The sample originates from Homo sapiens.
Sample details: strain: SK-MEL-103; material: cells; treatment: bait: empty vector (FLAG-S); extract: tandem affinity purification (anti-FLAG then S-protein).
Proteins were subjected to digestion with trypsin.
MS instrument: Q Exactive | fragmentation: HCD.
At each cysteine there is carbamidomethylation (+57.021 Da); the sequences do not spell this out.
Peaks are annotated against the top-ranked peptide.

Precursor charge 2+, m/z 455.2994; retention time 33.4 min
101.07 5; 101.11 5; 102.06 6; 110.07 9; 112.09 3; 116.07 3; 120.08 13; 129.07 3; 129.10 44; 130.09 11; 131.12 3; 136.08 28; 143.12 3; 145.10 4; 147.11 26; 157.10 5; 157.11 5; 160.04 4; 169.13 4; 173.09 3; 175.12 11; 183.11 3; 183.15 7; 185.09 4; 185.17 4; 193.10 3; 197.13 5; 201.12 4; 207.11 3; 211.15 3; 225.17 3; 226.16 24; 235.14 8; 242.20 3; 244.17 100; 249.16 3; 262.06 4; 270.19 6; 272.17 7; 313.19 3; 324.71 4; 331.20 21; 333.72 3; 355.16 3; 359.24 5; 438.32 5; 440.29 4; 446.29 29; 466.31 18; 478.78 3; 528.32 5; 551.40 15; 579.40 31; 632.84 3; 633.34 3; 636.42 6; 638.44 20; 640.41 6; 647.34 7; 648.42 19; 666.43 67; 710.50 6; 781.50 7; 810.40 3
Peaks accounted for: [(147.11, "y1"), (244.17, "y2"), (331.20, "y3"), (640.41, "y6"), (270.19, "b2"), (466.31, "b4"), (579.40, "b5"), (666.43, "b6"), (333.72, "b6^2"), (129.10, "y1-H2O"), (130.09, "y1-NH3"), (226.16, "y2-H2O"), (313.19, "y3-H2O"), (648.42, "b6-H2O"), (324.71, "b6-H2O^2"), (242.20, "a2"), (438.32, "a4"), (551.40, "a5"), (638.44, "a6"), (446.29, "precursor-H2O^2"), (157.10, "int SP-CO"), (169.13, "int PV-CO"), (183.11, "int LS-H2O"), (183.15, "int IP-CO"), (185.09, "int SP"), (197.13, "int PV"), (201.12, "int LS"), (211.15, "int IP"), (101.11, "immonium K"), (112.09, "immonium R-NH3")]
Potential peptides:
- RIPVLSPK (prob. 99%)
Modified residues: none; Chemical formula: C42H76N12O10; Precursor error: +3.9 ppm; Explained intensity: 72%; Cleavages seen: 5 of 7; Protein match: Zinc finger CCCH domain-containing protein 14 (ZC3H14, Q6PJT7); Residues: 660-667; Taxon: Homo sapiens; Measured neutral mass: 908.584 Da; Stretches of unproven order: R1-I2, P3-V4